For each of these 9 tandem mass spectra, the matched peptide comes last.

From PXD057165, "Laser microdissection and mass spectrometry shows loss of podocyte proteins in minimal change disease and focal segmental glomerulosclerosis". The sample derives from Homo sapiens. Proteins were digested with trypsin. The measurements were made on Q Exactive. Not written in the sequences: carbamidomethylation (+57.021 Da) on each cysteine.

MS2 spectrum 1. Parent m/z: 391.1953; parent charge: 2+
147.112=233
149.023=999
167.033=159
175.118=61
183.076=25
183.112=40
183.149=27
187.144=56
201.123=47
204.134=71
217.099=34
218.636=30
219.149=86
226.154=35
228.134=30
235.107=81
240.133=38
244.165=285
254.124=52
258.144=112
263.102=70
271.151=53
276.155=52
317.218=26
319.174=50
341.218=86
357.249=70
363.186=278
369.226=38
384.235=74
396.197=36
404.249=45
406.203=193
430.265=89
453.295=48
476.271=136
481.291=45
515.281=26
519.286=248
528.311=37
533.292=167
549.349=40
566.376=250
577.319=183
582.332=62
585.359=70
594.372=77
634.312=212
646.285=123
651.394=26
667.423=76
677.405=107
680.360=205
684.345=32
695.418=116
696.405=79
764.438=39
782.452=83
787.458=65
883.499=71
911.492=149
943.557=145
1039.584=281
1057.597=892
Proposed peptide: FDLSGSR 90%
Formula: C33H52N10O12
Calculated monoisotopic mass: 780.3766 Da
Taxon: Homo sapiens
Ions assigned:
y5 519.286
y6 634.312
y4 406.203
a2 235.107
b2 263.102
y1 175.118
y3 319.174

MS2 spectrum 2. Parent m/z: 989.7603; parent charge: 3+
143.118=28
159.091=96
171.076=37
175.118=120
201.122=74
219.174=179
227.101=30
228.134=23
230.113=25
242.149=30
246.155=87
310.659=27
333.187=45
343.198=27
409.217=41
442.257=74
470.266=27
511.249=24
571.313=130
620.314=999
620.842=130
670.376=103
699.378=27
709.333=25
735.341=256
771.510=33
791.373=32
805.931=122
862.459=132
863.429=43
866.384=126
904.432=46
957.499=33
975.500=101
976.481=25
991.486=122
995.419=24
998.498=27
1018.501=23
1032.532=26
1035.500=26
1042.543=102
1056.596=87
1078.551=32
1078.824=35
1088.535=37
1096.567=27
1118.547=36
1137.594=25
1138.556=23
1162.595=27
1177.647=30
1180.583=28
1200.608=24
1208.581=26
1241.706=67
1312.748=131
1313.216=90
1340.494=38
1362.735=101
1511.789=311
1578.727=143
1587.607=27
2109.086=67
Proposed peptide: GLLDYATGAIGSVYDMDDDEMDPNYAR 90%
Formula: C126H187N31O48S2
Calculated monoisotopic mass: 2966.2586 Da
Taxon: Homo sapiens
Ions assigned:
y5 620.314
y6 735.341
y7 866.384
y1 175.118
b10 975.500
y2 246.155
y3 409.217
y11 1340.494
b10-H2O 957.499
internal GAI 242.149
a2 143.118
internal TGAI 343.198
y5 2+ 310.659
b11 1032.532
internal ATG 230.113
y8 995.419
b13-H2O 1200.608

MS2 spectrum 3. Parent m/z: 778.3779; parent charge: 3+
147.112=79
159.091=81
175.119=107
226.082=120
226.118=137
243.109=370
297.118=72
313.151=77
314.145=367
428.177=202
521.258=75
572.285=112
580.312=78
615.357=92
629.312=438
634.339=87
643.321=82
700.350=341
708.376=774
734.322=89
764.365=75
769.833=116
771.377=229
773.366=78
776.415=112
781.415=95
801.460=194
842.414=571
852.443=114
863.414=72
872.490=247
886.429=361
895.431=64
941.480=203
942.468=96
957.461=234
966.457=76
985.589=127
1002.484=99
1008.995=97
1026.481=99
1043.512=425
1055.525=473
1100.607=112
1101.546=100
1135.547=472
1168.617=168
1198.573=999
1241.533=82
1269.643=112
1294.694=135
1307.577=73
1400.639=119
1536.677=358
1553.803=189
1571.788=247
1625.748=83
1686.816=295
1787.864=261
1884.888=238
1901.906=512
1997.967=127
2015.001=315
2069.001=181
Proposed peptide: APRPSAQPQSDPGSAWAGPWGGR 90%
Formula: C102H149N33O31
Calculated monoisotopic mass: 2332.1097 Da
Taxon: Homo sapiens
Ions assigned:
y12 1198.573
b7 708.376
b11 1135.547
y6 629.312
y8 886.429
y7 700.350
y9 957.461
internal PQSD 428.177
internal AGP 226.118
y14 1400.639
y1 175.119
y10-H2O 1026.481
y16 1625.748
imm(W) 159.091
internal PQS 313.151

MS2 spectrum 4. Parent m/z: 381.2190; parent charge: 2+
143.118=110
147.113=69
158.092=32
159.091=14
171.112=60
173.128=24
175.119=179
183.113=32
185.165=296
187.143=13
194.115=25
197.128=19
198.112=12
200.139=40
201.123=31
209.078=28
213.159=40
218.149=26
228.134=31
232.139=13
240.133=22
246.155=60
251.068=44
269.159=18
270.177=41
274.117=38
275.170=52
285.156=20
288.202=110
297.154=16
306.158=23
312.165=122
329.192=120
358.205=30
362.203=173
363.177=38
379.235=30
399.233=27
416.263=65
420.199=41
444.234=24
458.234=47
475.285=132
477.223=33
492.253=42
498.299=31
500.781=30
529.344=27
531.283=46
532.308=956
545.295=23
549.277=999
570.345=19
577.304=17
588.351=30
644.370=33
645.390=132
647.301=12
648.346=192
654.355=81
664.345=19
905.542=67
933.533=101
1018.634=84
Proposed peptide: LVGYPGR 99%
Formula: C35H56N10O9
Calculated monoisotopic mass: 760.4232 Da
Taxon: Homo sapiens
Ions assigned:
y5 549.277
a2 185.165
y6 648.346
y1 175.119
y3-NH3 312.165
y3 329.192
y4 492.253
b3 270.177
b2 213.159
y1-NH3 158.092
y2 232.139

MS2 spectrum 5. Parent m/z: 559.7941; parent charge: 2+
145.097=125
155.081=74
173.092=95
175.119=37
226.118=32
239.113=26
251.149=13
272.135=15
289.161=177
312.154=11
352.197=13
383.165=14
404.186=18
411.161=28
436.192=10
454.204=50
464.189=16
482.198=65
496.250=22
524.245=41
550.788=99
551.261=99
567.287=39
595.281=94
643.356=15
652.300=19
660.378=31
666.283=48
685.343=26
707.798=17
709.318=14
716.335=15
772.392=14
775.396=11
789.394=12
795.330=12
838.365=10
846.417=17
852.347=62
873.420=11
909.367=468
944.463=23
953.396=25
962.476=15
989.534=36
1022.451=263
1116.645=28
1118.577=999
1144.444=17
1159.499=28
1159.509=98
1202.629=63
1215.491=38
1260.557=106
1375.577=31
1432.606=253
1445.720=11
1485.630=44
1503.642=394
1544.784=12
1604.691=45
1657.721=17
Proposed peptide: ESIESEIRR 90%
Formula: C45H79N15O18
Calculated monoisotopic mass: 1117.5728 Da
Taxon: Homo sapiens
Ions assigned:
prec 1118.577
prec-H2O 2+ 550.788
y1 175.119
y8 989.534
y5 660.378
b8 944.463
y5-NH3 643.356
y6-NH3 772.392
b3-H2O 312.154

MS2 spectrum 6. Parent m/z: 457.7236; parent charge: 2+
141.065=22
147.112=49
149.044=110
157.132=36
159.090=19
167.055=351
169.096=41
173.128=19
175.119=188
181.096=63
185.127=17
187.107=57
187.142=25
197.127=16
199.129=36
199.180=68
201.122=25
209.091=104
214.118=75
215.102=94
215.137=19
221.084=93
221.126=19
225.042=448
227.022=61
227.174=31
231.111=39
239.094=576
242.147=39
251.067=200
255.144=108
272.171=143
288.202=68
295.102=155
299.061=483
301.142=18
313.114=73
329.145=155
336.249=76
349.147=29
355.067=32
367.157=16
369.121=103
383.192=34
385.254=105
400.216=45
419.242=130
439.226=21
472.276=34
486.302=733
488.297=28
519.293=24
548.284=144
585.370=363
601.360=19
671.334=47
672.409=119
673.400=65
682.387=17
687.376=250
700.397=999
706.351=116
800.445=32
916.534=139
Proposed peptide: (pyro)-QPGTEMLR 90%
Formula: C38H63N11O13S
Calculated monoisotopic mass: 913.4328 Da
Taxon: Homo sapiens
Ions assigned:
y1 175.119
y4 548.284
y3 419.242
y6 706.351
b2 209.091
y2 288.202
a2 181.096
b4-H2O 349.147
b4 367.157

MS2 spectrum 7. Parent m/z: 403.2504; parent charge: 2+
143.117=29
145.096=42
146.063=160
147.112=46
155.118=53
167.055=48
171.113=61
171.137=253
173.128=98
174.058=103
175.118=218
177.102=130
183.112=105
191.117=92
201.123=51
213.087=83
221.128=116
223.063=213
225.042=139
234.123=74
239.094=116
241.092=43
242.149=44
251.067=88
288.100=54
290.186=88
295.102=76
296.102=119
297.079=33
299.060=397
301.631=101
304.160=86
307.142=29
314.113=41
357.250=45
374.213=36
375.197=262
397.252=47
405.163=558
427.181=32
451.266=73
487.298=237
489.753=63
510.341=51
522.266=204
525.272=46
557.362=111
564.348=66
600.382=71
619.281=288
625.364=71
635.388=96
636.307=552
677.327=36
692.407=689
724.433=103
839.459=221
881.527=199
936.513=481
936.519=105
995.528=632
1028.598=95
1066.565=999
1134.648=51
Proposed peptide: IGALYIR 90%
Formula: C38H64N10O9
Calculated monoisotopic mass: 804.4858 Da
Taxon: Homo sapiens
Ions assigned:
y6 692.407
y1 175.118
y5 635.388
y3 451.266
y4 564.348
b2 171.113
b3 242.149
a2 143.117

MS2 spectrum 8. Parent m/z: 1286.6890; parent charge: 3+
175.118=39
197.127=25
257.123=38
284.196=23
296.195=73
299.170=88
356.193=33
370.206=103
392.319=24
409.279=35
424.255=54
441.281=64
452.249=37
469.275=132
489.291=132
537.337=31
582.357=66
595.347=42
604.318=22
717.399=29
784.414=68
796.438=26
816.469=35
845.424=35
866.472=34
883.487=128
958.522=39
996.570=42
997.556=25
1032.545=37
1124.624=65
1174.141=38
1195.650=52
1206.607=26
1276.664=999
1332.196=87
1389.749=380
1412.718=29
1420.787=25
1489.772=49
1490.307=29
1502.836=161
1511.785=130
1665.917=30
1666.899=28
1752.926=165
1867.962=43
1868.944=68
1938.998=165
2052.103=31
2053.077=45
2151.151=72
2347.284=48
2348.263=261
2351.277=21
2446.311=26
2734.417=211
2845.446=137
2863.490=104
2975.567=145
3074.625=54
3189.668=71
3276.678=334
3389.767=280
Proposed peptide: LGQAVLSDVLQAGCVPVVIADSYILPFSEVLDWKR 99%
Formula: C177H281N43O51S
Calculated monoisotopic mass: 3857.0437 Da
Taxon: Homo sapiens
Ions assigned:
y10 1276.664
y11 1389.749
y29 3276.678
y30 3389.767
y24 2734.417
y16 1938.998
y14 1752.926
y12 1502.836
y26 2975.567
y25-NH3 2845.446
b5 469.275
y3 489.291
b15 1511.785
b9 883.487
b4 370.206
b3 299.170
y23 2+ 1332.196
internal VPV 296.195
y18 2151.151
y28 3189.668
b8 784.414
b6 582.357
b11 1124.624
a5 441.281
y27 3074.625
b12 1195.650
y20 2347.284
y15 1867.962
internal PVVIAD 595.347
b10 996.570
y1 175.118
internal GQA 257.123
y20 2+ 1174.141
b5-NH3 452.249
y8 1032.545
internal PVVI 409.279
y6 816.469
internal GQAV 356.193
b14 1412.718
y5 717.399
y21 2446.311
internal VP 197.127
internal AVL 284.196
y4 604.318

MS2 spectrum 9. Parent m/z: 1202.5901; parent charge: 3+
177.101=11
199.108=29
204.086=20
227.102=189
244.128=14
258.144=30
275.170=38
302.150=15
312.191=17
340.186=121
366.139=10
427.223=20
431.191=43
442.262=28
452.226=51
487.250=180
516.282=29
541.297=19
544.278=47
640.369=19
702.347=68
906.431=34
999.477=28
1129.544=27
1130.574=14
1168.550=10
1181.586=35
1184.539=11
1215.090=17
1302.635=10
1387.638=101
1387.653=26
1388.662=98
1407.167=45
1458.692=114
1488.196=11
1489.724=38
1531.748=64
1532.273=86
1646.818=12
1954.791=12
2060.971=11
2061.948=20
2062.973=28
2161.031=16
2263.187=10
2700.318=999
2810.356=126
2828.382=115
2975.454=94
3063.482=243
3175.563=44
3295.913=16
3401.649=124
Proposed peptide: GFPEISFQPSSAVVVTWESVAPYQGPSRDPDQK 90%
Formula: C163H241N41O52
Calculated monoisotopic mass: 3604.7474 Da
Taxon: Homo sapiens
Ions assigned:
y25 2700.318
internal PE 227.102
y4 487.250
y26-H2O 2810.356
y31 3401.649
internal PEI 340.186
y26 2828.382
y13 1458.692
y27 2975.454
internal PEISFQ 702.347
y28 2+ 1531.748
b5 544.278
y29 3175.563
b4 431.191
y2 275.170
b8 906.431
y2-NH3 258.144
a5 516.282
internal PE-CO 199.108
y9 999.477
y12 1387.653
internal PSSAVV 541.297
y22 2+ 1215.090
b3 302.150
y4 2+ 244.128
b16 1646.818
y18 2060.971
a2 177.101